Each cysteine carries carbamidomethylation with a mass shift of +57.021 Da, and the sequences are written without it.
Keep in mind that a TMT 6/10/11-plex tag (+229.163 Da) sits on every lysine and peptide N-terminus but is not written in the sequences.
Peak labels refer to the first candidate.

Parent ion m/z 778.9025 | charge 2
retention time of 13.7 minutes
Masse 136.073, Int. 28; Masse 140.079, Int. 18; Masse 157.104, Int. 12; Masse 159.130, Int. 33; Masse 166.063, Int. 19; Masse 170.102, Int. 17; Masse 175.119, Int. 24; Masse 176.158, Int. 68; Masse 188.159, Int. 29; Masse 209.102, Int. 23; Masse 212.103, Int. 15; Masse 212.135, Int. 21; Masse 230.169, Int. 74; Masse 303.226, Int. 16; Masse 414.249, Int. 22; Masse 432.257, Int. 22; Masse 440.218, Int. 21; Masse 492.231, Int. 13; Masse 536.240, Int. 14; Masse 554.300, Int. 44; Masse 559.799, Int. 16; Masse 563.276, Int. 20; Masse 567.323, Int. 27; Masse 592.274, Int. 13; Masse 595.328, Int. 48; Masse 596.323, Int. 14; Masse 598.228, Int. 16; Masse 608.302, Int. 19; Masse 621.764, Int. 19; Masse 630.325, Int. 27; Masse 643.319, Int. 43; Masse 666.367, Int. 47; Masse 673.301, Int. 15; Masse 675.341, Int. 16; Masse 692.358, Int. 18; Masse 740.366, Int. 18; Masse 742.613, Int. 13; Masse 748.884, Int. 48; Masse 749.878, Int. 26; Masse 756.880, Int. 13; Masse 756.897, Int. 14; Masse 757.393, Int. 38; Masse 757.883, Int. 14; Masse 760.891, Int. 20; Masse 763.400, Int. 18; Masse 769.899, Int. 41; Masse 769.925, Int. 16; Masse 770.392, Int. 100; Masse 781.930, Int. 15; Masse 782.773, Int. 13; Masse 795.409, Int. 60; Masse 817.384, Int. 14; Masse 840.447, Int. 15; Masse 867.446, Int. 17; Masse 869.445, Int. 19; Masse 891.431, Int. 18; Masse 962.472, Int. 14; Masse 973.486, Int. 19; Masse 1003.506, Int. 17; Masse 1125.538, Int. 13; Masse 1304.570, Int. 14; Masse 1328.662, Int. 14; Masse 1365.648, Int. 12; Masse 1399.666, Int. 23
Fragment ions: [(136.073, "imm Y"), (175.119, "y1"), (209.102, "int. AH"), (212.103, "int. PN"), (230.169, "whole tag"), (303.226, "a1"), (414.249, "b2-H2O"), (432.257, "b2"), (440.218, "y4-NH3"), (554.300, "y5"), (563.276, "y10 2+"), (567.323, "a3"), (595.328, "b3"), (643.319, "b10 2+"), (666.367, "b4"), (769.899, "p-H2O 2+"), (770.392, "p-NH3 2+"), (795.409, "b5"), (891.431, "y8"), (962.472, "y9"), (1003.506, "b7"), (1125.538, "y10"), (1365.648, "b11-NH3")]
Potential peptides:
1. TTYAEAHPNAPR 99%
Elemental formula: C65[13C]4H106N19[15N]O21
Calculated mass: 1555.7946 Da
Precursor error: -2.7 ppm
Share of listed intensity explained: 48%
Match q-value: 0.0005
Precursor neutral mass: 1555.790 Da

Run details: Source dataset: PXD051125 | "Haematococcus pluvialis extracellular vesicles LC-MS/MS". Experimental condition: organism: Haematococcus pluvialis; material: extracellular vesicles from culture medium; treatment: high light (350 µmol/m2/s) and sodium acetate (45 mM) stress; extract: exosome protein extraction kit, tryptic peptides; method: TMT labelling, HPLC fractionation, LC-MS/MS. The protease here was trypsin.